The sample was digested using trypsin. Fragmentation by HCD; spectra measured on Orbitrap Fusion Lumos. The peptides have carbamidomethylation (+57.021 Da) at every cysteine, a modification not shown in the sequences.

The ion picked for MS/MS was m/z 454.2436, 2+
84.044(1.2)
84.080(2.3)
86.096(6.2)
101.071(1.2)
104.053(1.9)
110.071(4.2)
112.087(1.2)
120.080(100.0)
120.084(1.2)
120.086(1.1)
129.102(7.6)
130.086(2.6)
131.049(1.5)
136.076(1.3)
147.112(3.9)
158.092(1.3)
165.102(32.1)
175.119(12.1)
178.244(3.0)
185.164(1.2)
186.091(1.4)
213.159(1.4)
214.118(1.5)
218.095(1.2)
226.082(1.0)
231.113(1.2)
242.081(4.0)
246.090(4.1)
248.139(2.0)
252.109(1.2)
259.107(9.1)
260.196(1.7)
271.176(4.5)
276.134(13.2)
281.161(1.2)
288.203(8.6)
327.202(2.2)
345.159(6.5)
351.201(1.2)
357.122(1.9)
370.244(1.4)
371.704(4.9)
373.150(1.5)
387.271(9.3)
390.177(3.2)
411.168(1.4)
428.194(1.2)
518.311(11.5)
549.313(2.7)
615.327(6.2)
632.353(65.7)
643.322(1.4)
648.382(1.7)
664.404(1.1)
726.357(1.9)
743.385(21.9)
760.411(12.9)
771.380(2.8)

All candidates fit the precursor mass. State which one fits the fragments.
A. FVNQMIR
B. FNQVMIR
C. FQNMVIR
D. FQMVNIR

Option C: FQNMVIR. Ion types: b and y; matched: 3 for A, 5 for B, 8 for C and 5 for D.

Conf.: 99%
Marked peaks: [(84.04, "Imm-Q-NH3"), (86.10, "Imm-L/I"), (101.07, "Imm-Q"), (104.05, "Imm-M"), (112.09, "Imm-R-NH3"), (120.08, "Imm-F"), (158.09, "y(1)-NH3"), (175.12, "y(1)"), (185.16, "internal VI-CO"), (213.16, "internal VI"), (218.10, "internal NM-CO"), (246.09, "internal NM"), (248.14, "a(2)"), (259.11, "b(2)-NH3"), (271.18, "y(2)-NH3"), (276.13, "b(2)"), (288.20, "y(2)"), (345.16, "internal NMV"), (370.24, "y(3)-NH3"), (373.15, "b(3)-NH3"), (387.27, "y(3)"), (390.18, "b(3)"), (518.31, "y(4)"), (615.33, "y(5)-NH3"), (632.35, "y(5)"), (743.39, "y(6)-NH3"), (760.41, "y(6)")]